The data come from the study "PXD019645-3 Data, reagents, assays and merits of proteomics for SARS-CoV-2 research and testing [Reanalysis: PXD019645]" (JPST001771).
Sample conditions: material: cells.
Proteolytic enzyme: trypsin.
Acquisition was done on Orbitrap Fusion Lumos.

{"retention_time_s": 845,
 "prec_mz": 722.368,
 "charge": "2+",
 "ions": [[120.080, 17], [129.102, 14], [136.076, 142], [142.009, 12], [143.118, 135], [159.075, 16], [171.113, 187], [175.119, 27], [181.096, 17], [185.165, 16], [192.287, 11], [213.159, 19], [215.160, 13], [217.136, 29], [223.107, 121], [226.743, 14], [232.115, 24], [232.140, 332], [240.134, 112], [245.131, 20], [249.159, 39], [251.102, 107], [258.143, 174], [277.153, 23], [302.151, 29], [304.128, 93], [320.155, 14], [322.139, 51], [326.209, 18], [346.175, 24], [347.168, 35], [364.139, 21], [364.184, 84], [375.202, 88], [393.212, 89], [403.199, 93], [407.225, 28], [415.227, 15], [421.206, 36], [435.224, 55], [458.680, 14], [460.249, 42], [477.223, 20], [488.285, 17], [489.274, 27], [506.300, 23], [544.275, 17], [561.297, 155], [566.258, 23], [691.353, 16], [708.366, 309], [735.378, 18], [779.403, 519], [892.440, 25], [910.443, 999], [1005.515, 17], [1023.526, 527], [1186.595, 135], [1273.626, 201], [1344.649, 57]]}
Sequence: VASYIMAFTLDGR
How sure: near certain, 99%
Formula: C65H102N16O19S; Theoretical neutral mass: 1442.7228 Da; Intensity explained: 91%; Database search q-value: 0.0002; Order not shown by the fragments: none
Matched peaks:
ion	m/z
immonium F	120.080
immonium Y	136.076
a2	143.118
int. AS	159.075
b2	171.113
y1	175.119
int. IM-CO	217.136
int. SY-CO	223.107
y2	232.140
b3-H2O	240.134
int. IM	245.131
int. YI-CO	249.159
int. SY	251.102
b3	258.143
int. YI	277.153
int. ASY-H2O	304.128
int. ASY	322.139
y6-NH3++	346.175
y3	347.168
int. SYI	364.184
a4	393.212
b4-H2O	403.199
b4	421.206
int. ASYI	435.224
y4	460.249
y5-NH3	544.275
y5	561.297
y6	708.366
y7	779.403
y8-H2O	892.440
y8	910.443
y9-H2O	1005.515
y9	1023.526
y10	1186.595
y11	1273.626
y12	1344.649